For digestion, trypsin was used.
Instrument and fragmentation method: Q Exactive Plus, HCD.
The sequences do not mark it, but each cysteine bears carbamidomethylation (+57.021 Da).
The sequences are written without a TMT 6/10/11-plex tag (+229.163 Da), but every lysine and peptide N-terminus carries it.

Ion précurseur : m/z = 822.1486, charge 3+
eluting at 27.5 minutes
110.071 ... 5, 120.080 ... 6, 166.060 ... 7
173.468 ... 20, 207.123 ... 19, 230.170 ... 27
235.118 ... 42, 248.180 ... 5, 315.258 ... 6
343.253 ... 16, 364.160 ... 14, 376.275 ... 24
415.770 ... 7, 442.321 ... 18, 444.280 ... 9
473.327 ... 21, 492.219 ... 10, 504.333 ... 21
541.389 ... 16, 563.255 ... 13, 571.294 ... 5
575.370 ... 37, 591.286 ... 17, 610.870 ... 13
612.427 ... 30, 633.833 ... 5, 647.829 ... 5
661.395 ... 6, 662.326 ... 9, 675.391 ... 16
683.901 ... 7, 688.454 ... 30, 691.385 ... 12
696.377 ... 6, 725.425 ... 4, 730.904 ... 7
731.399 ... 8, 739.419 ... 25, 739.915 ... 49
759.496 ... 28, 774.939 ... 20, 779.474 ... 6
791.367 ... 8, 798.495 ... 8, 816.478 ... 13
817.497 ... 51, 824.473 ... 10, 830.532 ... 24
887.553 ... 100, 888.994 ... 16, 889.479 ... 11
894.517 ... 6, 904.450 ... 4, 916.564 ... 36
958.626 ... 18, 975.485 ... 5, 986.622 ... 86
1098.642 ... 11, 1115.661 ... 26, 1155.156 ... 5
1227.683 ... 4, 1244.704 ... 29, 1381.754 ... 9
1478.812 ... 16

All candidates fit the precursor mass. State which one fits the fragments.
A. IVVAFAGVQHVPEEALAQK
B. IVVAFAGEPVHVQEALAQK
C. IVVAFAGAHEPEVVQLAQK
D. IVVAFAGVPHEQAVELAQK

Answer: D
How many b and y ions does each candidate match? 15 for A, 14 for B, 12 for C and 26 for D.

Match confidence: 99%
Assignments:
887.55 b7+
986.62 b8+
817.50 y5+
739.92 y11++
235.12 PH internal
575.37 y3+
916.56 y6+
612.43 b4+
688.45 y4+
1244.70 y9+
759.50 b5+
230.17 intact tag
1115.66 y8+
739.42 b12++
830.53 b6+
376.28 y1+
504.33 y2+
774.94 b13++
207.12 PH-CO internal
958.63 a8+
442.32 b2+
1478.81 y11+
541.39 b3+
675.39 b11++
888.99 b15++
343.25 b1+
364.16 PHE internal
816.48 prec-NH3+++
610.87 b10++
563.26 PHEQA internal
691.39 y10++
1098.64 y8-NH3+
824.47 b14++
492.22 PHEQ internal
1381.75 y10+
662.33 PHEQAV internal
731.40 y11-NH3++
730.90 b12-NH3++
120.08 immonium F
315.26 a1+
110.07 immonium H
1227.68 y9-NH3+